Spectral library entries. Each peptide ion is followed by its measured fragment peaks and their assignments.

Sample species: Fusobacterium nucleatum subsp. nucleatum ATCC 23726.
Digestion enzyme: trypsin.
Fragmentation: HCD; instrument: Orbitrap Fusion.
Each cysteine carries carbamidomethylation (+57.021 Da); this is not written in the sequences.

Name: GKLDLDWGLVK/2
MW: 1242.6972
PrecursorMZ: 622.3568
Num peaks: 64
120.081 7
129.102 100 y1-H2O+
130.065 2
130.086 11 y1-NH3+
136.076 2
139.087 3
141.102 6
147.113 19 y1+
159.092 6 immonium W
168.113 2 b2-H2O+
169.097 9 b2-NH3+
173.452 5
177.102 4
185.165 2
186.124 43 b2+
197.165 4
201.124 3 LD-CO internal
228.171 2 y2-H2O+
229.119 5 LD internal
241.155 3
244.109 4 WG internal
246.182 16 y2+
260.197 2
264.171 2
270.182 8 GLV internal
271.213 2 a3+
281.198 19 b3-H2O+
282.182 3 b3-NH3+
299.208 14 b3+
302.114 3 DW internal
344.146 4 DLD internal
357.193 9 WGL internal
359.136 11 DWG internal
359.266 7 y3+
362.172 2
385.209 3
399.224 2
414.235 7 b4+
416.288 18 y4+
428.266 3
456.261 2 WGLV internal
457.230 6 LDLD internal
472.220 10 LDWG internal
514.253 2
527.320 3 b5+
530.226 2 DLDW internal
569.237 2
571.288 2
585.305 4
587.247 13
593.847 2 y10++
602.367 28 y5+
642.347 3 b6+
672.337 3
682.320 3
700.331 14
717.394 10 y6+
799.401 3
813.415 4
830.479 13 y7+
885.450 5 b8+
945.506 24 y8+
998.532 4 b9+
1058.589 22 y9+
P(correct): 0.99

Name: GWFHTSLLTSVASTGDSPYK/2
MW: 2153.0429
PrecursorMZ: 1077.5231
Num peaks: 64
159.092 10 immonium W
173.129 66
175.119 35
183.113 11
201.124 91
233.129 12
239.114 22
242.114 10
243.134 10
244.109 26 b2+
254.150 13
257.140 12
285.136 20
296.197 10
300.193 29
310.177 13 y2+
355.199 11
383.230 22
401.241 20 LTSV internal
401.288 56
407.230 43 y3+
454.268 12
494.263 52 y4+
500.242 18 a4+
528.237 21 b4+
541.239 11
615.319 13 b11++
615.820 13 b11++ 13C
629.284 19 b5+
666.312 20 y6+
698.308 17 b6-H2O+
720.406 100
764.383 13 b15-H2O++
767.360 16 y7+
773.389 29 b15++
773.891 35 b15++ 13C
807.900 13
811.392 18 b7-H2O+
835.433 11
854.392 26 y8+
877.453 12
892.456 66
925.431 24 y9+
942.484 12 b8+
978.510 28
1005.539 40
1024.496 10 y10+
1043.533 10 b9+
1092.571 71
1111.530 23 y11+
1211.628 10 b11-H2O+
1212.582 30 y12+
1229.631 33 b11+
1314.578 13
1325.659 24 y13+
1387.701 19 b13+
1422.705 25
1423.709 26
1474.734 16
1525.778 19 y15+
1545.770 22 b15+
1546.771 24 b15+ 13C
1614.789 35
1626.822 17 y16+
P(correct): 0.90

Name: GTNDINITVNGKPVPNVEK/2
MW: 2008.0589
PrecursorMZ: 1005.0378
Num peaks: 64
159.077 5 b2+
173.449 4
186.124 4 GK internal
187.108 4
200.140 6 IN-CO internal
201.124 7 TV internal
212.103 16 PN internal
228.135 10 IN internal
229.119 4 DI internal
230.078 17 ND internal
255.109 6 b3-H2O+
258.145 9 y2-H2O+
273.120 6 b3+
276.156 7 y2+
283.141 7
300.168 5 NGK internal
311.172 25 VPN internal
315.167 5 TVN internal
331.126 6 TND internal
343.162 12 NDI internal
365.147 17
370.137 12 b4-H2O+
371.121 5 b4-NH3+
375.225 9 y3+
388.147 42 b4+
410.241 5 VPNV internal
438.200 7
440.215 14 PNVE internal
455.226 5
456.210 16
466.194 6
473.237 14 a5+
478.231 20
483.221 6 b5-H2O+
489.268 6 y4+
496.289 13
501.232 13 b5+
507.294 6 PVPNV internal
553.229 6
568.311 5 y5-H2O+
569.296 6 y5-NH3+
570.254 5
577.300 10
580.238 5
581.224 5
586.321 100 y5+
595.358 6
598.249 12 b6-NH3+
615.275 7 b6+
696.406 12
711.333 8 b7-NH3+
728.360 6 b7+
782.443 57 y7+
910.538 6 y8+
923.532 5
941.579 6
967.559 14 y9+
1064.576 6 y10-NH3+
1081.602 18 y10+
1180.669 15 y11+
1264.696 6 y12-NH3+
1281.719 32 y12+
1394.802 8 y13+
1508.845 14 y14+
P(correct): 0.99

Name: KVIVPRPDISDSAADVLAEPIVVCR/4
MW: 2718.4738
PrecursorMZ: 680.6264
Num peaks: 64
157.134 3 LA-CO internal
173.455 10
175.119 5 y1+
183.149 18
185.128 5 LA internal
185.165 4 VI-CO internal
200.176 3 a2+
201.087 6 AE internal
211.144 10 b2-NH3+
213.160 4 VI internal
228.171 5 b2+
233.092 6
249.160 10
251.103 13
258.109 3 AAD internal
260.197 3
272.124 3
279.098 26
310.213 8 IVP internal
318.123 7 y2-NH3+
331.234 5
335.150 6 y2+
341.255 4 b3+
348.156 4
372.216 13 y6++
409.282 3 VIVP internal
412.329 3 a4+
417.192 4 y3-NH3+
434.219 12 y3+
440.324 11 b4+
442.162 14
460.277 4
477.199 3
531.314 10
533.287 28 y4+
563.263 4
610.855 6 b11++
645.365 8 b12-H2O++
646.371 15 y5+
654.371 7 b12++
660.358 9
675.888 3
689.890 18 b13++
725.408 8 b14++
726.400 6 y6-NH3+
743.425 100 y6+
773.917 4 b15-H2O++
781.382 3
782.921 77 b15++
807.426 45
818.457 6
832.455 15 b16++
854.456 4 y7-H2O+
872.467 20 y7+
920.511 17
943.504 33 y8+
1056.588 9 y9+
1083.572 11
1125.518 26
1198.599 6
1224.587 14
1337.672 16
1436.740 7
1564.834 5 b15+
P(correct): 0.99

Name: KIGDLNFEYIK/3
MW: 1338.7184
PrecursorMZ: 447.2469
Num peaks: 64
120.081 63 immonium F
129.102 67 y1-H2O+
130.086 31 y1-NH3+
136.076 47 immonium Y
147.113 52 y1+
158.093 16
159.092 8
175.119 27
185.165 8
189.103 8
197.129 7
197.165 22
199.108 6 b4-NH3++
201.124 9
214.192 10 a2+
215.114 15
215.139 10
217.098 10
224.176 7 b2-H2O+
229.119 8
232.141 11
242.187 12 b2+
245.093 10
246.124 9
249.124 11
249.160 30
260.198 27 y2+
265.119 13
277.119 26
286.139 7 IGD internal
286.152 10
293.114 11
299.209 6 b3+
303.178 48
327.276 8
330.182 6
358.162 6
368.230 12
371.230 9
374.136 6
386.241 7 a4+
396.225 7 b4-H2O+
397.209 8 b4-NH3+
402.247 100
414.236 49 b4+
423.261 27 y3+
440.183 11 FEY internal
440.251 6
473.189 8
486.257 17
496.300 7
499.325 13 a5+
515.331 26
527.320 15 b5+
534.293 12 y4-H2O+
552.304 16 y4+
599.342 11
624.337 7 b6-NH3+
641.364 9 b6+
699.372 10 y5+
712.375 15
714.369 29
799.458 6
827.453 9
P(correct): 0.99